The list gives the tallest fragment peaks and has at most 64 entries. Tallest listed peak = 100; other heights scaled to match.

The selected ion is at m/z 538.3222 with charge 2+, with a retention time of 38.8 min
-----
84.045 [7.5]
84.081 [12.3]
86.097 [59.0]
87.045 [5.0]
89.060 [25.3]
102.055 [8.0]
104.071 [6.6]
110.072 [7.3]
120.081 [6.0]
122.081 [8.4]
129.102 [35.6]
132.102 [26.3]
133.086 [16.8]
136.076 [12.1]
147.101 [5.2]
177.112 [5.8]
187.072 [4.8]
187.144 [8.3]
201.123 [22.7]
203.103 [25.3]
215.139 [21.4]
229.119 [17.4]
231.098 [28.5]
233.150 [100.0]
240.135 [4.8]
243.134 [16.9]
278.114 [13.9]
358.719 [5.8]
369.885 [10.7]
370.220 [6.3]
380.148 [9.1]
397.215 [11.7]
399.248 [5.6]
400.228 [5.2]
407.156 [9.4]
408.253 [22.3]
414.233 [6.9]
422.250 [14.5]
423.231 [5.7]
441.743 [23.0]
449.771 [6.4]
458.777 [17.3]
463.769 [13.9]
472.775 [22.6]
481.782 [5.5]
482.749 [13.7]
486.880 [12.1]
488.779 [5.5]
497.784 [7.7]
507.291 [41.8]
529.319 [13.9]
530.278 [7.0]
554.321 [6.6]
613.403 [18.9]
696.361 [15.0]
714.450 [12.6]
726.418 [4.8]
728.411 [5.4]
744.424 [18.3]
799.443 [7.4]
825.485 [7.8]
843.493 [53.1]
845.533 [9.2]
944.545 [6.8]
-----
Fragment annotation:
ion	m/z
immonium E-H2O	84.045
immonium K-NH3	84.081
immonium L/I	86.097
immonium E	102.055
y1	132.102
int(VT)	201.123
a2	203.103
y2-H2O	215.139
b2	231.098
y2	233.150
b8++	422.250
b9-H2O++	463.769
b9++	472.775
precursor-H2O++	529.319
b7-H2O	726.418
b7	744.424
b8-H2O	825.485
b8	843.493
b9	944.545
Candidate peptides:
#1 TEKKASVVTL, fairly confident
PTMs: none; Molecular formula: C47H86N12O16; Mass error: +1.3 ppm; Cleavages seen: 4 of 9; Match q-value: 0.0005; Protein's organism: Homo sapiens; Measured neutral mass: 1074.630 Da

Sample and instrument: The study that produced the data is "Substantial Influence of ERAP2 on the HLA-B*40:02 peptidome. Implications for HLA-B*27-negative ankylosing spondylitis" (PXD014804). Organism: Homo sapiens. Experimental condition: strain: HMy2.C1R transfected with HLA-B*40:02; material: B lymphoblastoid cells; extract: HLA class I-bound peptides (W6/32 immunoaffinity, acid elution). Digestion enzyme: none used. Spectra were recorded on Q Exactive using HCD fragmentation.